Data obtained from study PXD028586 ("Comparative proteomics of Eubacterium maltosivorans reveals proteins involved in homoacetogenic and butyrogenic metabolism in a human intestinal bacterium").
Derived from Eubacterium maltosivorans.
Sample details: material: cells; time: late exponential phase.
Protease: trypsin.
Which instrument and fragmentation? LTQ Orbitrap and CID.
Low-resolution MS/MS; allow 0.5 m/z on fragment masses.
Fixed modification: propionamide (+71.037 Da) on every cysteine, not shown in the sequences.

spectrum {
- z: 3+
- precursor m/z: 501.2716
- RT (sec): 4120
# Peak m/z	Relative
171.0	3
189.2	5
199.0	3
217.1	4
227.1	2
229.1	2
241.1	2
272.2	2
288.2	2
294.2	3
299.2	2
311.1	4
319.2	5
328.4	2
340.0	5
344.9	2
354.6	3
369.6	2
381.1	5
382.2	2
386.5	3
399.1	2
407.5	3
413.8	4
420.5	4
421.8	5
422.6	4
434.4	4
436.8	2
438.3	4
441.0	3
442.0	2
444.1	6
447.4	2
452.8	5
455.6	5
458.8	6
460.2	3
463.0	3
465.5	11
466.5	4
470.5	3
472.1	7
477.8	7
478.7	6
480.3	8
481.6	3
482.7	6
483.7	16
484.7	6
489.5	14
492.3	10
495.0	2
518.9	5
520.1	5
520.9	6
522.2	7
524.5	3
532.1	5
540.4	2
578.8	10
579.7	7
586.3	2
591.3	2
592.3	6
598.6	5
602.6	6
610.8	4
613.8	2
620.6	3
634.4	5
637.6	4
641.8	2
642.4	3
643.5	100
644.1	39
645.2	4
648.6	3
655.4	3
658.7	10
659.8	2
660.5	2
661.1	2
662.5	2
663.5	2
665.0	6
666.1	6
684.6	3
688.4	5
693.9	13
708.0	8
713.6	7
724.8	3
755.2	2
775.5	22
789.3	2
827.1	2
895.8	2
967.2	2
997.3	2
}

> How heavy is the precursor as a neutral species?
1500.793 Da, from (m/z − 1.00728) × 3.

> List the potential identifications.
SEENLSEVLAVRR
Estimated confidence: 99%

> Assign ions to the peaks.
643.5 y11^2, 465.5 y8^2, 492.3 b9-H2O^2, 578.8 y10^2, 713.6 y6, 217.1 b2, 460.2 b4, 789.3 b7

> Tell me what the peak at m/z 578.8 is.
That peak, m/z 578.8, is y10^2: the last 10 residues (NLSEVLAVRR), charge 2+.

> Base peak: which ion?
That's y11^2 at m/z 643.5, in other words the last 11 residues (ENLSEVLAVRR), charge 2+.

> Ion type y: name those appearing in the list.
y6, y8, y10 and y11.